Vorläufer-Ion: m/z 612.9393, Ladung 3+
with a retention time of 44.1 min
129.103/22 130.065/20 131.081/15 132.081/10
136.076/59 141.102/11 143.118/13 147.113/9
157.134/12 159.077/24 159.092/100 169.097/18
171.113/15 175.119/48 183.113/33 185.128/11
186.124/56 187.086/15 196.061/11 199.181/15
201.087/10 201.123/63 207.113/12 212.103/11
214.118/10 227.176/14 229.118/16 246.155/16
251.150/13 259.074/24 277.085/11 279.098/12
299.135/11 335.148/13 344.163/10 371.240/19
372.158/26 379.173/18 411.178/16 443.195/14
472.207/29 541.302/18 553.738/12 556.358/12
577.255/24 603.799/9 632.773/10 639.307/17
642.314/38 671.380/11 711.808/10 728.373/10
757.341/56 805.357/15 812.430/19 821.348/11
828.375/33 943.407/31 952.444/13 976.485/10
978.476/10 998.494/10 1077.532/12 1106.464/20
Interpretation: EVWSASAYDADGLHC[Carbamidomethyl]R
How sure: 99%
Lower-ranked matches: nothing close
Elemental formula: C78H113N23O27S | Calculated mass: 1835.7897 Da | Mass error: +3.5 ppm | Backbone bonds with an ion: 11 of 15 | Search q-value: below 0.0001 | Protein's organism: Myxococcus xanthus | Residues the ladder does not order: E1-V2, S4-A5, S6-A7, G12-L13
Fragment matches: 131.081 (int SA-CO), 136.076 (immonium Y), 143.118 (int GL-CO), 159.077 (int SA), 159.092 (immonium W), 171.113 (int GL), 175.119 (y1), 201.123 (a2), 229.118 (b2), 251.150 (int LH), 279.098 (int YD), 335.148 (y2), 379.173 (y6++), 411.178 (int LHC[Carbamidomethyl]), 472.207 (y3), 553.738 (y9++), 632.773 (y11++), 642.314 (y5), 711.808 (y13++), 757.341 (y6), 828.375 (y7), 943.407 (y8), 1106.464 (y9)

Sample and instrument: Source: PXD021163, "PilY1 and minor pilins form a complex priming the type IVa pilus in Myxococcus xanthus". Taxon: Myxococcus xanthus DK 1622. Cells lysed in 2% SLS at 95 °C, reduced (TCEP), alkylated (iodoacetamide), acetone precipitated, trypsin digested, C18 desalted; nanoLC C18 120 min gradient on Q Exactive Plus, data-dependent MS/MS, label-free quantification (iBAQ). The sample: strain: DK1622 derivative. The peptides result from digestion with trypsin.